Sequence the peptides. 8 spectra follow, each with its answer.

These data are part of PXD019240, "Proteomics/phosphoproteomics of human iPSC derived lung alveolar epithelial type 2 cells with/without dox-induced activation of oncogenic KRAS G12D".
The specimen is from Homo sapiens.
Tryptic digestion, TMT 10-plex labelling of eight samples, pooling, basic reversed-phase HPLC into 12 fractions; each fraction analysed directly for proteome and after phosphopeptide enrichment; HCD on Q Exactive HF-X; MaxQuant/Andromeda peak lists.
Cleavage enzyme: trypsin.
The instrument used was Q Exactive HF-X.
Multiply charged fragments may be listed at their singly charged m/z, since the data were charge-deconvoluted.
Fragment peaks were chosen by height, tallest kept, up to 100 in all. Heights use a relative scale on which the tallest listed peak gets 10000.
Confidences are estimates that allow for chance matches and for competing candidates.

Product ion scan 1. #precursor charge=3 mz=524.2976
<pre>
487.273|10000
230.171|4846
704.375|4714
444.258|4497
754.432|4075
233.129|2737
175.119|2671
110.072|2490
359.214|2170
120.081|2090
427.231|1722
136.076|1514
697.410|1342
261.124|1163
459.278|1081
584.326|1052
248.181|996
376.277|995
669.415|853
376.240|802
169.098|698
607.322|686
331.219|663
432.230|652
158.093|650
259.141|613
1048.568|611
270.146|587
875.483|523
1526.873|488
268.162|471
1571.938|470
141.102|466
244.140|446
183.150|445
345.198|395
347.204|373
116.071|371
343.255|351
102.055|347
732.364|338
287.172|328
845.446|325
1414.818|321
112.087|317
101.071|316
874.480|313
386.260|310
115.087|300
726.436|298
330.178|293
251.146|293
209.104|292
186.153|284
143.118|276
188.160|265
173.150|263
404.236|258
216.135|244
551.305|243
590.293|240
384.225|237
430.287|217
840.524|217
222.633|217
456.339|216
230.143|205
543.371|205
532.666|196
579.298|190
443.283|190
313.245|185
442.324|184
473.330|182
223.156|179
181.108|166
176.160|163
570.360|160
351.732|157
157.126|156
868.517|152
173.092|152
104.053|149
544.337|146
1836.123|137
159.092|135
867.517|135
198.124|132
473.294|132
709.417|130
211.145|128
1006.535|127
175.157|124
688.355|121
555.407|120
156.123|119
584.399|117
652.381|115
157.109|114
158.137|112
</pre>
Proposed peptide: [TMT6plex]-EQPLGLPYPATR
ID confidence: 0.99
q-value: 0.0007
Fragment matches: 487.27 = b2, 230.17 = cleaved tag, 704.38 = y6, 444.26 = y4, 754.43 = b5, 233.13 = int PY-CO, 175.12 = y1, 359.21 = b1, 427.23 = y4-NH3, 136.08 = imm(Y), 697.41 = b4, 261.12 = int PY, 459.28 = a2, 584.33 = b3, 669.42 = a4, 169.10 = int PA, 607.32 = y5, 331.22 = a1, 158.09 = y1-NH3, 259.14 = y2-NH3, 270.15 = int PAT, 141.10 = int PA-CO, 183.15 = int PL-CO, 347.20 = y3, 102.06 = imm(E), 112.09 = imm(R-NH3), 101.07 = imm(Q), 874.48 = y8, 726.44 = a5, 330.18 = y3-NH3, 590.29 = y5-NH3, 222.63 = y4++, 173.09 = int AT, 867.52 = b6, 211.15 = int PL, 157.11 = y1-H2O

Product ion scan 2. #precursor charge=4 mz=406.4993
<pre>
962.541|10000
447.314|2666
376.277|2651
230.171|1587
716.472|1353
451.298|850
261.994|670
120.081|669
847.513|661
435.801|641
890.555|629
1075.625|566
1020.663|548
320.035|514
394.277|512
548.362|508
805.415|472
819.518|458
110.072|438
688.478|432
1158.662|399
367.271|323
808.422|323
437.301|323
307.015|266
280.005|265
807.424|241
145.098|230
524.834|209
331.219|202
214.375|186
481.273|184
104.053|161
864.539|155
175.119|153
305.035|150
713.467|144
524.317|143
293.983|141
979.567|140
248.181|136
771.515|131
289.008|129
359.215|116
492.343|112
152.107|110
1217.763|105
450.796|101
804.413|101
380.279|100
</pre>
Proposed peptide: [TMT6plex]-EK[TMT6plex]MDLTAK[TMT6plex]
ID confidence: 0.99
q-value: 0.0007
Fragment matches: 962.54 = b4, 447.31 = y2, 376.28 = y1, 230.17 = cleaved tag, 716.47 = b2, 847.51 = b3, 1075.63 = b5, 548.36 = y3, 819.52 = a3, 688.48 = a2, 1158.66 = b6-H2O, 331.22 = a1, 104.05 = imm(M), 359.22 = b1

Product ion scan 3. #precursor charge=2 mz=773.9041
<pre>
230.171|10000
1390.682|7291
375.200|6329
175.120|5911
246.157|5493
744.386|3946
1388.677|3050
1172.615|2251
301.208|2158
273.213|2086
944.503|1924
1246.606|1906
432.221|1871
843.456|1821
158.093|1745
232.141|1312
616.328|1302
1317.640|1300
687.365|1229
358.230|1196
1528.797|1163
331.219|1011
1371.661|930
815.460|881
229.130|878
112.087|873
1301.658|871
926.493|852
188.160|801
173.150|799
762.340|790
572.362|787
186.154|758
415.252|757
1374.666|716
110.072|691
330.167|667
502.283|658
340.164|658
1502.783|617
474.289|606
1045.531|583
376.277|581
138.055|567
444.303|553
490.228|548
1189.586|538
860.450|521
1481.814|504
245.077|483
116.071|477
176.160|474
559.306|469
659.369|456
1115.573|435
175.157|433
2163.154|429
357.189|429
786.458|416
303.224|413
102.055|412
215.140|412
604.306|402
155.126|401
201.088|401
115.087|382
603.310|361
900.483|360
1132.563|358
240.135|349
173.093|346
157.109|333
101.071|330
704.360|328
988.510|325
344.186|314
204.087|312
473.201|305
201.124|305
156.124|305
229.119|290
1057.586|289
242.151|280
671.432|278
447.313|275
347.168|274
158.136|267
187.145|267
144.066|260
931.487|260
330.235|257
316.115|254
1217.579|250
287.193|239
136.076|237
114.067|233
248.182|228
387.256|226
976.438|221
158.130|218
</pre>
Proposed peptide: [TMT6plex]-AGGSGGAGVTLDEAR
ID confidence: 0.99
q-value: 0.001
Fragment matches: 230.17 = cleaved tag, 375.20 = y3, 175.12 = y1, 246.16 = y2, 744.39 = b8, 1172.62 = b12, 301.21 = b1, 273.21 = a1, 944.50 = b10, 1246.61 = y14, 843.46 = b9, 158.09 = y1-NH3, 616.33 = b6, 687.37 = b7, 358.23 = b2, 815.46 = a9, 229.13 = y2-NH3, 112.09 = imm(R-NH3), 1301.66 = b13, 926.49 = b10-H2O, 415.25 = b3, 330.17 = int TLD, 502.28 = b4, 474.29 = a4, 1045.53 = y11, 490.23 = y4, 1189.59 = y13, 860.45 = y8, 245.08 = int DE, 559.31 = b5, 659.37 = a7, 357.19 = y3-H2O, 102.06 = imm(E), 215.14 = int TL, 201.09 = int EA, 603.31 = y5, 1132.56 = y12, 173.09 = int EA-CO, 157.11 = y1-H2O, 704.36 = y6, 988.51 = y10, 473.20 = y4-NH3, 201.12 = int VT, 229.12 = int LD, 1057.59 = b11, 187.15 = int TL-CO, 931.49 = y9, 330.24 = a2, 316.12 = int DEA, 387.26 = a3

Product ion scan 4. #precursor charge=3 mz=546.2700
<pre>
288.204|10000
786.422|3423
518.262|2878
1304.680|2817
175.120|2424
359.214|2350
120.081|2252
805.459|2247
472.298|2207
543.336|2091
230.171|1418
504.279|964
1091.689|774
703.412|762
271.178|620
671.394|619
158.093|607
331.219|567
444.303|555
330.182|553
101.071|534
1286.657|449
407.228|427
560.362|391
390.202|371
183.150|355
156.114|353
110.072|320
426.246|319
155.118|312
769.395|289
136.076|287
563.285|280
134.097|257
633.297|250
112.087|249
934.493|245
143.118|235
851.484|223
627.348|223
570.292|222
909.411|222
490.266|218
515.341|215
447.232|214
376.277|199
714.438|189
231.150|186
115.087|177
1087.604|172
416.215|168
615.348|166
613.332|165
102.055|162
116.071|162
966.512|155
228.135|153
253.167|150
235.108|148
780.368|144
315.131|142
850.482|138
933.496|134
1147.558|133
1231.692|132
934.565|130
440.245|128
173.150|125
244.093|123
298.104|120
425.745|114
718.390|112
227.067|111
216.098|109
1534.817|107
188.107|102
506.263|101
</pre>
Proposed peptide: [TMT6plex]-C[Carbamidomethyl]QPIEFDATGNR
ID confidence: 0.99
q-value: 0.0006
Fragment matches: 518.26 = b2, 175.12 = y1, 120.08 = imm(F), 230.17 = cleaved tag, 158.09 = y1-NH3, 101.07 = imm(Q), 390.20 = b1, 633.30 = y6, 112.09 = imm(R-NH3), 909.41 = y8, 490.27 = a2, 447.23 = y4, 102.06 = imm(E), 780.37 = y7

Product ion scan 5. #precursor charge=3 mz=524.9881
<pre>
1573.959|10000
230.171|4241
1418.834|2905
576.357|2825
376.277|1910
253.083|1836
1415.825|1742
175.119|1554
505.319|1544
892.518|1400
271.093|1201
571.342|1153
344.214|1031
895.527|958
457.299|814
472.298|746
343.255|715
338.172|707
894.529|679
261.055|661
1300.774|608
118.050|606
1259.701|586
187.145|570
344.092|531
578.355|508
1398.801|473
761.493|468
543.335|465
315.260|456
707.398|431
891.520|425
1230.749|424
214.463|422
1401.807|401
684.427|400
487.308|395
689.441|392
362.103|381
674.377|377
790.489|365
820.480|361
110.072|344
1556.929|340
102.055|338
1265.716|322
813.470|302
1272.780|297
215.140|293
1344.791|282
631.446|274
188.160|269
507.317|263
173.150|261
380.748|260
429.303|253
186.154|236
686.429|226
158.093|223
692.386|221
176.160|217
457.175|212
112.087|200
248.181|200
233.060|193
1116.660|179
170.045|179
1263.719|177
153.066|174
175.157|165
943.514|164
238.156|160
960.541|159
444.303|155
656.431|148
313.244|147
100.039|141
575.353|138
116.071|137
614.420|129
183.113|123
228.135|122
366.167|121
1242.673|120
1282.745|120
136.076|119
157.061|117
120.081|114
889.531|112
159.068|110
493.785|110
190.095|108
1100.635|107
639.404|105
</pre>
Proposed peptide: [TMT6plex]-NLNLEEK[TMT6plex]VR
ID confidence: 0.90
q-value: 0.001
Fragment matches: 230.17 = cleaved tag, 175.12 = y1, 571.34 = b3, 344.21 = b1, 457.30 = b2, 684.43 = b4, 102.06 = imm(E), 813.47 = b5, 631.45 = y3, 380.75 = y4++, 429.30 = a2, 158.09 = y1-NH3, 112.09 = imm(R-NH3), 1116.66 = y7, 656.43 = a4, 614.42 = y3-NH3, 1282.75 = b7-NH3, 889.53 = y5

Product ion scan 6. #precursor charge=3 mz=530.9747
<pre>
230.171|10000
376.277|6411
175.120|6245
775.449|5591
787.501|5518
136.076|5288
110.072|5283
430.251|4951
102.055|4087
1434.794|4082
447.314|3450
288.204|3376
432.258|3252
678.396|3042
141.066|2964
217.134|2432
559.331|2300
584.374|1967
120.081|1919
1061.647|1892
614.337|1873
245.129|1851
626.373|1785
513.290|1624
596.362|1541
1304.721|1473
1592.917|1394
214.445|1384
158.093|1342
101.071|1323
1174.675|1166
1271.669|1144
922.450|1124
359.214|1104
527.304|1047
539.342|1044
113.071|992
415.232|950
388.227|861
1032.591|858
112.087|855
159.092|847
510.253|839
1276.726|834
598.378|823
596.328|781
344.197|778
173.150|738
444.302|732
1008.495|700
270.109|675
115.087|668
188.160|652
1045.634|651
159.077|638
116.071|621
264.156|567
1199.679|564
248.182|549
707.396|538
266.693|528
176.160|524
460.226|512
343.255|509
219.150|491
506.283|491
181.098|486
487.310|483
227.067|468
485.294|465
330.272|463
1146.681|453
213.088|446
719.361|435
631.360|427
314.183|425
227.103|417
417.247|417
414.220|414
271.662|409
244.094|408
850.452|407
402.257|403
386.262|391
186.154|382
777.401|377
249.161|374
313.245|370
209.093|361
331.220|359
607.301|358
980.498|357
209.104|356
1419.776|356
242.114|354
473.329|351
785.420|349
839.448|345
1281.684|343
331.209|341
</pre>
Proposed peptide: [TMT6plex]-TIDEK[TMT6plex]EELR
ID confidence: 0.90
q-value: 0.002
Fragment matches: 230.17 = cleaved tag, 175.12 = y1, 102.06 = imm(E), 288.20 = y2, 559.33 = b3, 158.09 = y1-NH3, 1174.68 = b6, 1032.59 = y6, 112.09 = imm(R-NH3), 444.30 = b2, 1045.63 = b5, 1146.68 = a6, 417.25 = y3, 331.22 = b1

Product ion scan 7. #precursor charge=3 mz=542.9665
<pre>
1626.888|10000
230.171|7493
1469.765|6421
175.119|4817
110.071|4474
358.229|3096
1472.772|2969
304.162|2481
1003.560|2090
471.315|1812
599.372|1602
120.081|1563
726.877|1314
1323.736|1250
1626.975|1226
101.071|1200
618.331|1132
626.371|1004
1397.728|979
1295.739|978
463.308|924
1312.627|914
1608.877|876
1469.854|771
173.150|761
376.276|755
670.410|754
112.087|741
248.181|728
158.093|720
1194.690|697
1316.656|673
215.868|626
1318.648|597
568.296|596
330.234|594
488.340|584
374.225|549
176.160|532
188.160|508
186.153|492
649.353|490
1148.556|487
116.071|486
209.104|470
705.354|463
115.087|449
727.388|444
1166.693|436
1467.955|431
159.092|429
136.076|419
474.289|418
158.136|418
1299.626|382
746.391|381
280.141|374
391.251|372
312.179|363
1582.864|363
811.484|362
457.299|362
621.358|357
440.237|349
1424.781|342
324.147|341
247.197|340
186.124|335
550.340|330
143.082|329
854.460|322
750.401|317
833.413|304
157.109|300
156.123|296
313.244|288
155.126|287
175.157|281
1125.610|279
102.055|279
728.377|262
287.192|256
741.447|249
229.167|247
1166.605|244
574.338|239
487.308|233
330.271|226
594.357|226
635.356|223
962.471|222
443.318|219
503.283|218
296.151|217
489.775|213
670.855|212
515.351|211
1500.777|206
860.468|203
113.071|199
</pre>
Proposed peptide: [TMT6plex]-GSQFTSK[TMT6plex]EER
ID confidence: 0.99
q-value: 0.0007
Fragment matches: 1626.89 = parent, 230.17 = cleaved tag, 175.12 = y1, 304.16 = y2, 120.08 = imm(F), 1323.74 = b8, 101.07 = imm(Q), 618.33 = y8-H2O++, 1295.74 = a8, 112.09 = imm(R-NH3), 158.09 = y1-NH3, 1194.69 = b7, 374.23 = b2, 649.35 = b4, 1166.69 = a7, 474.29 = a3, 621.36 = a4, 750.40 = b5, 157.11 = y1-H2O, 1125.61 = y7, 102.06 = imm(E), 287.19 = b1, 489.78 = y6++, 670.86 = y9++, 860.47 = y5-NH3

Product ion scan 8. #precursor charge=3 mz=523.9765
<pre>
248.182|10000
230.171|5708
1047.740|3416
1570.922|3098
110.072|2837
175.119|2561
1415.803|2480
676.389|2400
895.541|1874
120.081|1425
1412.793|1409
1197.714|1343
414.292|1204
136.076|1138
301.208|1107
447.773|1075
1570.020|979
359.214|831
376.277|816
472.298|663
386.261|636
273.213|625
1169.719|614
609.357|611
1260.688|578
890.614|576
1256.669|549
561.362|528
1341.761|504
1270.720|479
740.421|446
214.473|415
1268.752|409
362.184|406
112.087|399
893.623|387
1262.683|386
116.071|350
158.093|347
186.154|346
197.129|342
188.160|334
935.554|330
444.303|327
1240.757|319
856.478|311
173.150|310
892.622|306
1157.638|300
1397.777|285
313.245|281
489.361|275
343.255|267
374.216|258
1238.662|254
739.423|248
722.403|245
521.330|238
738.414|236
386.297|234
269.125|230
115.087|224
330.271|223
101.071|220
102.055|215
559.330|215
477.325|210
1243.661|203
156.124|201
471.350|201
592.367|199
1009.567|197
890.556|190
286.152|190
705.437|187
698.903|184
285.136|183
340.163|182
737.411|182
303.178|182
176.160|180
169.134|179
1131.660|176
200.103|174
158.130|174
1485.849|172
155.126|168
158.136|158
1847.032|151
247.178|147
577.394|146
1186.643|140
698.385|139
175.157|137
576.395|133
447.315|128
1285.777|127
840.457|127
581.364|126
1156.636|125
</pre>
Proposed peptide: [TMT6plex]-ALFDYK[TMT6plex]AQR
ID confidence: 0.99
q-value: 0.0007
Fragment matches: 230.17 = cleaved tag, 175.12 = y1, 676.39 = b4, 120.08 = imm(F), 414.29 = b2, 136.08 = imm(Y), 301.21 = b1, 447.77 = y5++, 273.21 = a1, 561.36 = b3, 112.09 = imm(R-NH3), 158.09 = y1-NH3, 374.22 = y3, 386.30 = a2, 101.07 = imm(Q), 1009.57 = y6, 286.15 = y2-NH3, 303.18 = y2, 1156.64 = y7